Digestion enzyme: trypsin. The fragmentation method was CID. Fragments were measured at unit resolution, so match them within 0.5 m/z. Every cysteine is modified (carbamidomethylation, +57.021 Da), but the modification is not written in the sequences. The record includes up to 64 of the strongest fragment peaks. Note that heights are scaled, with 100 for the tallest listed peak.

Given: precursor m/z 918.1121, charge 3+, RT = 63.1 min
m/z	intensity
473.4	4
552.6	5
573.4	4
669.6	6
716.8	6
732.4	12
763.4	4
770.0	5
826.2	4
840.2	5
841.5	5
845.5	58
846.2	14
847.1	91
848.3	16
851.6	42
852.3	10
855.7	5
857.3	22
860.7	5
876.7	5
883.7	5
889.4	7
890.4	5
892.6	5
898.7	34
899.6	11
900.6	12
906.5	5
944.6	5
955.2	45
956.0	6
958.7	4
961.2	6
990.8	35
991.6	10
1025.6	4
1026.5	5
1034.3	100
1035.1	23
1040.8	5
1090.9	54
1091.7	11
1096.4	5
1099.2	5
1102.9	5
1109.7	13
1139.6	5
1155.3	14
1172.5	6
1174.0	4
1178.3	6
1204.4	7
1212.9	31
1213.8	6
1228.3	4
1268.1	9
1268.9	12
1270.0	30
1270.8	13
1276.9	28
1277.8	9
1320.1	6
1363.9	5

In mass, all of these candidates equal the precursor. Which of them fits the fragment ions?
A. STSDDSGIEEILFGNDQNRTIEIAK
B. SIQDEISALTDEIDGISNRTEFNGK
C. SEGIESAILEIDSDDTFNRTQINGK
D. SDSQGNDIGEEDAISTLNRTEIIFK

It's B: SIQDEISALTDEIDGISNRTEFNGK. Matched fragment ions of the b and y series: 6 for A, 13 for B, 3 for C and 3 for D.

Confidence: very strong
Fragment assignments: 573.4 = b5, 898.7 = y16^2+, 955.2 = y17^2+, 990.8 = y18^2+, 1034.3 = y19^2+, 1090.9 = y20^2+, 1155.3 = y21^2+, 1212.9 = y22^2+, 1276.9 = y23^2+